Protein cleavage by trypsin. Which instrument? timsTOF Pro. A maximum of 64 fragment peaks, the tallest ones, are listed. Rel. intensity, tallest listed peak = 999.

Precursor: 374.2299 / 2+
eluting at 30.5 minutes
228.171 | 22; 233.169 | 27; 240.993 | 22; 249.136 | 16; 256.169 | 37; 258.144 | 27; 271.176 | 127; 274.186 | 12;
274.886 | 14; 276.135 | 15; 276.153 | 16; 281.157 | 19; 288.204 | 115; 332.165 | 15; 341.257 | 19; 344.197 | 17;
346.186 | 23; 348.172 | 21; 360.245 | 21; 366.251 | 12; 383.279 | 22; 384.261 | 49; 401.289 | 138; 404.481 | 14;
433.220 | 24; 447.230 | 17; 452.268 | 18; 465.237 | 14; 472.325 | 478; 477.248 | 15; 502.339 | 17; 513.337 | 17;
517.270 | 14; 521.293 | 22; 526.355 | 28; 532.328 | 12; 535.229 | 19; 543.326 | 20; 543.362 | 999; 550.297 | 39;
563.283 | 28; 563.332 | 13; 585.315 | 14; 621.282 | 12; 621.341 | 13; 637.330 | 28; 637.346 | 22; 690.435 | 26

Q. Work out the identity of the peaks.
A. 271.176 is y2-17, 276.135 is b3, 288.204 is y2, 383.279 is y3-18, 384.261 is y3-17, 401.289 is y3, 472.325 is y4, 543.362 is y5, 690.435 is y6

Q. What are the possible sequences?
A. {"GFAAIIR": "99%"}